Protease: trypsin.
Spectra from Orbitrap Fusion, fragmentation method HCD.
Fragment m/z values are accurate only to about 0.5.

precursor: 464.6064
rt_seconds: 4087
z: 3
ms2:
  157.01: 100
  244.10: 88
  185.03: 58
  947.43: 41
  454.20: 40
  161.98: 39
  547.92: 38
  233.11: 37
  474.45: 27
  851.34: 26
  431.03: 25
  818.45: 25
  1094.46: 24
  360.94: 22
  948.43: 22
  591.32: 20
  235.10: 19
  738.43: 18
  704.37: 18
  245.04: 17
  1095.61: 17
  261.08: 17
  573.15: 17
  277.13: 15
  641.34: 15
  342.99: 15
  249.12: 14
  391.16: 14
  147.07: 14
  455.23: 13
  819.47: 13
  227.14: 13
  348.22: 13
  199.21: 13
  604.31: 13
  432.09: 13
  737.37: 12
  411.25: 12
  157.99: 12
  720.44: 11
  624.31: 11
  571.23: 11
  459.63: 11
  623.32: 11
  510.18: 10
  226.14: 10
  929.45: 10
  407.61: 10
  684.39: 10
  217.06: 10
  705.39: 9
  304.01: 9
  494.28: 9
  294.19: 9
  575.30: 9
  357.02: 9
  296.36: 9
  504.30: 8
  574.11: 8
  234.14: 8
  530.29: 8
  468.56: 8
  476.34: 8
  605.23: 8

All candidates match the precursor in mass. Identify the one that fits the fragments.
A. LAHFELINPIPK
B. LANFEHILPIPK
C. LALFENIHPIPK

C: LALFENIHPIPK. b and y ions matched in the spectrum: 10 for A, 8 for B and 17 for C.

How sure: 99%
Marked peaks:
ion	m/z
y1	147.07
a2	157.01
b2	185.03
y2	244.10
y4	454.20
y4 iso1	455.23
y8++	474.45
y9++	547.92
b10++	575.30
y5	591.32
y10++	604.31
b11++	623.32
y6	704.37
y6 iso1	705.39
y7	818.45
y7 iso1	819.47
y8-H2O	929.45
y8	947.43
y8 iso1	948.43
y9	1094.46
y9 iso1	1095.61